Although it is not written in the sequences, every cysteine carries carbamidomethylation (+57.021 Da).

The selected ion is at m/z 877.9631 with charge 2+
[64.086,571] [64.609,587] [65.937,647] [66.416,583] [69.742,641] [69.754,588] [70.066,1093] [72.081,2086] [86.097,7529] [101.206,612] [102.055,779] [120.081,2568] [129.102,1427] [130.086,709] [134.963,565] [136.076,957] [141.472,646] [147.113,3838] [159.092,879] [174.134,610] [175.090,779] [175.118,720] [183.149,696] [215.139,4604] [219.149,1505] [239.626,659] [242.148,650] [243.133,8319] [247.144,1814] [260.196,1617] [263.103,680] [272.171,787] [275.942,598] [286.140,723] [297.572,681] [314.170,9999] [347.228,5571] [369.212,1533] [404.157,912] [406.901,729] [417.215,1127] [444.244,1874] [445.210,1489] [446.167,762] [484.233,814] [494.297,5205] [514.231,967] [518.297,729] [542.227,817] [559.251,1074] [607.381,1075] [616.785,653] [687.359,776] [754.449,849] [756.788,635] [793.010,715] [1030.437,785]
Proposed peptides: {"IEAMNSLQNFIFSLK": "99%"}
Modifications: none
Calculated mass: 1753.9073 Da
Precursor mass error: +2.5 ppm
Bond coverage: 10 of 14
Source protein: Heat shock 70 kDa protein C (CNAG_06443, J9VW24)
Taxon: Cryptococcus neoformans
Neutral mass: 1753.912 Da
Order not fixed by the main ion series: I1-E2, S6-N9
Assigned peaks: b3 314.170; b2 243.133; Imm-L/I 86.097; y3 347.228; y4 494.297; a2 215.139; y1 147.113; Imm-F 120.081; y2 260.196; b4 445.210; y1-H2O 129.102; a4 417.215; y5 607.381; b5 559.251; internal AMNS 404.157; y6 754.449; b5-NH3 542.227; Imm-E 102.055; internal EAMN 446.167; y1-NH3 130.086; internal LQ 242.148

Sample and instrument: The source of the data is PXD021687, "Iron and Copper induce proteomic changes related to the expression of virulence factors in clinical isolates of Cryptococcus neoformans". Sample from Cryptococcus neoformans VNI. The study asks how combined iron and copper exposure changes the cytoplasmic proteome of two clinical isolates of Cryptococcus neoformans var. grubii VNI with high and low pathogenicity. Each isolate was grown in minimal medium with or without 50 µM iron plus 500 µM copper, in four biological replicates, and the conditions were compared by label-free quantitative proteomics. Recorded for this sample: strain: clinical isolate 2807 (VNI); material: cytoplasmic protein extract of yeast cells; medium: minimal medium. Protease for the digest: trypsin. Acquisition was done on Q Exactive HF.